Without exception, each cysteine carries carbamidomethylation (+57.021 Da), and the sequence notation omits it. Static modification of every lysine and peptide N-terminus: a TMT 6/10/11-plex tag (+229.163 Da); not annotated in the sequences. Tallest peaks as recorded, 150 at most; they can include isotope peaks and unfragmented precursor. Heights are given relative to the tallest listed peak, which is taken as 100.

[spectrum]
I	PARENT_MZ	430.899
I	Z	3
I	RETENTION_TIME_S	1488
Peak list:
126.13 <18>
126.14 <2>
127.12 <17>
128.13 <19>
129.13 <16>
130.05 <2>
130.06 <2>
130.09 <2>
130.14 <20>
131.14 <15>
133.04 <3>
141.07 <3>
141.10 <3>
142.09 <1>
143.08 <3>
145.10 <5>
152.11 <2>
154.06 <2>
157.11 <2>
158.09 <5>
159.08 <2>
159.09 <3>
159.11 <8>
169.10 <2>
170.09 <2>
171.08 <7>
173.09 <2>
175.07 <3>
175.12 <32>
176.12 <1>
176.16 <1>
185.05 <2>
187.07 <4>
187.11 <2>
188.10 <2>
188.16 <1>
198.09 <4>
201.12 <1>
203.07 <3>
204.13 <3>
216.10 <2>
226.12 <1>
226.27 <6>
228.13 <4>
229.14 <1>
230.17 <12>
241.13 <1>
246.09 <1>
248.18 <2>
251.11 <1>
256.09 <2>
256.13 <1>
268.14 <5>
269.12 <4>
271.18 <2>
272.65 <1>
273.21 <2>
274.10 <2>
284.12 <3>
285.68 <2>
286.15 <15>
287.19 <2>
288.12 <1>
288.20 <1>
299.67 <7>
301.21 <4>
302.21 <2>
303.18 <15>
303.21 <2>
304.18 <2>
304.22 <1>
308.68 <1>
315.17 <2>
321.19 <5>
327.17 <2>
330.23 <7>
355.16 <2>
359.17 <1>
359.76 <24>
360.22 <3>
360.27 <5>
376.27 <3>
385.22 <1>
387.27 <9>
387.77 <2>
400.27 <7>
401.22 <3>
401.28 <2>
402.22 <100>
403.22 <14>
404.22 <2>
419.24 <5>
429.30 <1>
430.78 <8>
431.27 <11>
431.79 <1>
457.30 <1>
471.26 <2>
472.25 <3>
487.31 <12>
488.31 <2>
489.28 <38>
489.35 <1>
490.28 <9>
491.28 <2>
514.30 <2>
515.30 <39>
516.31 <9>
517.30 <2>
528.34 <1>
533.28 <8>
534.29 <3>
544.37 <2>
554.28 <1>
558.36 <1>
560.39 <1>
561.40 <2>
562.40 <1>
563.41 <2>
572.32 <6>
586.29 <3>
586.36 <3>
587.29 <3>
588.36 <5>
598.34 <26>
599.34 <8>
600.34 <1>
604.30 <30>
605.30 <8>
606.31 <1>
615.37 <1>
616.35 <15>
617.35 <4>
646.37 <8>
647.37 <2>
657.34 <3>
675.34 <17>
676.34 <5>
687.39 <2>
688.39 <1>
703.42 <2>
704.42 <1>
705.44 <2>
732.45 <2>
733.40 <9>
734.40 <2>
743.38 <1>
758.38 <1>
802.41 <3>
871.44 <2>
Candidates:
- GDLTADSVQR, firm
Elemental formula: C50[13C]4H92N15[15N]O20 | Share of listed intensity explained: 66% | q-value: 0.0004 | Organism: Homo sapiens | Neutral mass: 1289.675 Da | Order not fixed by the main ion series: S7-V8
Explained peaks:
* 175.12 = y1 +R
* 303.18 = y2 +Q
* 489.28 = y4 +SV
* 604.30 = y5 +D
* 675.34 = y6 +A
* 287.19 = b1 +G
* 402.22 = b2 +D
* 515.30 = b3 +L
* 616.35 = b4 +T
* 687.39 = b5 +A
* 802.41 = b6 +D
* 157.11 = y1-18
* 158.09 = y1-17
* 286.15 = y2-17
* 385.22 = y3-17
* 472.25 = y4-17
* 586.29 = y5-18
* 758.38 = y7-18
* 598.34 = b4-18
* 871.44 = b7-18
* 487.31 = a3
* 145.10 = int(TA-28)
* 159.08 = int(AD-28)
* 159.11 = int(SV-28)
* 169.10 = int(SV-18)
* 173.09 = int(TA)
* 175.07 = int(DS-28)
* 185.05 = int(DS-18)
* 187.07 = int(AD)
* 187.11 = int(SV)
* 203.07 = int(DS)
* 228.13 = int(VQ)
* 274.10 = int(ADS)
* 288.12 = int(TAD)
* 315.17 = int(SVQ)
* 230.17 = cleaved tag
* 126.13 = tag reporter
* 127.12 = tag reporter
* 128.13 = tag reporter
* 129.13 = tag reporter
* 130.14 = tag reporter
* 131.14 = tag reporter
* 176.12 = y1 isotope
* 229.14 = int(VQ) isotope
* 304.18 = y2 isotope
* 403.22 = b2 isotope
* 404.22 = b2 2nd isotope
* 488.31 = a3 isotope
* 490.28 = y4 isotope
* 491.28 = y4 2nd isotope
* 599.34 = b4-18 isotope
* 605.30 = y5 isotope
* 606.31 = y5 2nd isotope
* 617.35 = b4 isotope
* 676.34 = y6 isotope
* 688.39 = b5 isotope

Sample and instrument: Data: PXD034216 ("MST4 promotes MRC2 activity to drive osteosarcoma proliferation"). The biological material was derived from Homo sapiens. Conditions of this sample: strain: SaOS-2; material: osteosarcoma cells; tmt mix: MST4 overexpression and empty vector control, three replicates each. Peptides were generated by digestion with trypsin. MS instrument: Orbitrap Fusion | fragmentation: HCD.